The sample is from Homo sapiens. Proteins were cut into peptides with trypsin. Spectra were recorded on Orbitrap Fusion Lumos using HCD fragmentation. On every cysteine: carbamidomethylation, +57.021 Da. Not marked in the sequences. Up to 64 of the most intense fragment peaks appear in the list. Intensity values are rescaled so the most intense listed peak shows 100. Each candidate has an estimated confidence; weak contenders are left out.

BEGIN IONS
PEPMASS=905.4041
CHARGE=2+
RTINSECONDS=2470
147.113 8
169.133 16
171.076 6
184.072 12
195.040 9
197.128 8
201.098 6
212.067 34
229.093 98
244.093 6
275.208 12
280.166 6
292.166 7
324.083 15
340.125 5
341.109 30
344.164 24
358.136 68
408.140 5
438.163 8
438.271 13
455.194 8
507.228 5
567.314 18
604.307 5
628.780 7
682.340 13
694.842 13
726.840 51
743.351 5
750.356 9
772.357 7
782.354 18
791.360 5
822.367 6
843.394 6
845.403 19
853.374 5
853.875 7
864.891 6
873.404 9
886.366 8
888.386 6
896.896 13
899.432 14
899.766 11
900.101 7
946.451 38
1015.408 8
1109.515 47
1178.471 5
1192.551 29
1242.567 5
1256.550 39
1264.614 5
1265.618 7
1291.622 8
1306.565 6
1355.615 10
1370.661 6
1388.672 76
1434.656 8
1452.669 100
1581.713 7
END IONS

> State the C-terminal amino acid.
Lysine (K).

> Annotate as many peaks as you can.
147.11 = y1 | 169.13 = internal PV-28 | 197.13 = internal PV | 201.10 = a2 | 212.07 = b2-17 | 229.09 = b2 | 244.09 = internal NE | 275.21 = y2 | 292.17 = internal YK | 340.13 = b3-18 | 341.11 = b3-17 | 344.16 = internal PVM[Oxidation] | 358.14 = b3 | 408.14 = internal YDE | 438.16 = b4-17 | 438.27 = y3 | 455.19 = b4 | 507.23 = internal PVM[Oxidation]Y | 567.31 = y4 | 628.78 = y9^2+ | 682.34 = y5 | 694.84 = y11-64^2+ | 726.84 = y11^2+ | 782.35 = y12-18^2+ | 791.36 = y12^2+ | 845.40 = y6 | 873.40 = prec-64^2+ | 896.90 = prec-17^2+ | 946.45 = y7 | 1109.52 = y8 | 1192.55 = y9-64 | 1256.55 = y9 | 1291.62 = y10-64 | 1355.62 = y10 | 1388.67 = y11-64 | 1434.66 = y11-18 | 1452.67 = y11 | 1581.71 = y12

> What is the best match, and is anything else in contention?
NNEPVM[Oxidation]YTYDEYKK
Posterior probability: 0.99

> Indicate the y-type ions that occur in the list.
y1, y2, y3, y4, y5, y6, y7, y8, y9, y10, y11 and y12.

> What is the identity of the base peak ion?
That peak, m/z 1452.669, is y11: the last 11 residues (PVMYTYDEYKK), charge 1+.

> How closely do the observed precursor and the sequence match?
m/z calculated: 905.4036. Resulting error: +0.5 ppm.